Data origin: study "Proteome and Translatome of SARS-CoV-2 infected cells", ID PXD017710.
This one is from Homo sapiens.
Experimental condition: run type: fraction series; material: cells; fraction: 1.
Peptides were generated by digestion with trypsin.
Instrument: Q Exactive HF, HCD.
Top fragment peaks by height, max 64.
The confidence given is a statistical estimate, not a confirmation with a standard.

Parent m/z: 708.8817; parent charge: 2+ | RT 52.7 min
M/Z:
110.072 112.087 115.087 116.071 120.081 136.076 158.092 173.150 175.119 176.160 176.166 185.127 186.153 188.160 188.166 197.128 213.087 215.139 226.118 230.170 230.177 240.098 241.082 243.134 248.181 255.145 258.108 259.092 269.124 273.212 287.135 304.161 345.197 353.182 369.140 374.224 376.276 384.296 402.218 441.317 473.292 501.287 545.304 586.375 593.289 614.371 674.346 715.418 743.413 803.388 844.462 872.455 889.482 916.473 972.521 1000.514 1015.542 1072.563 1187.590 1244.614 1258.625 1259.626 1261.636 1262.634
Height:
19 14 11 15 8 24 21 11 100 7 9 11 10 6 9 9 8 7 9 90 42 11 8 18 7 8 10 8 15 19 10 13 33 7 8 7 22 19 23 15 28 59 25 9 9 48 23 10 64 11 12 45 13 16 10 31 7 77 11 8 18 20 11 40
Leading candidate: (+229.16)-DGVLEEQIER
Confidence in the match: confident
Formula: C57[13C]4H102N15[15N]O22 | Calculated mass: 1415.7459 Da | Matched intensity: 65% | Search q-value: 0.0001 | Organism: Homo sapiens | Neutral mass: 1415.749 Da | Stretches of unproven order: none
Interpreted peaks: {"112.087": "immonium R-NH3", "158.092": "y1-NH3", "175.119": "y1", "215.139": "internal LE-CO", "230.170": "intact tag", "240.098": "internal EQ-H2O", "241.082": "internal EE-H2O", "243.134": "internal LE", "258.108": "internal EQ", "259.092": "internal EE", "287.135": "y2-NH3", "304.161": "y2", "345.197": "b1", "374.224": "a2", "402.218": "b2", "473.292": "a3", "501.287": "b3", "545.304": "y4", "586.375": "a4", "614.371": "b4", "674.346": "y5", "715.418": "a5", "743.413": "b5", "803.388": "y6", "844.462": "a6", "872.455": "b6", "916.473": "y7", "972.521": "a7", "1000.514": "b7", "1015.542": "y8", "1072.563": "y9"}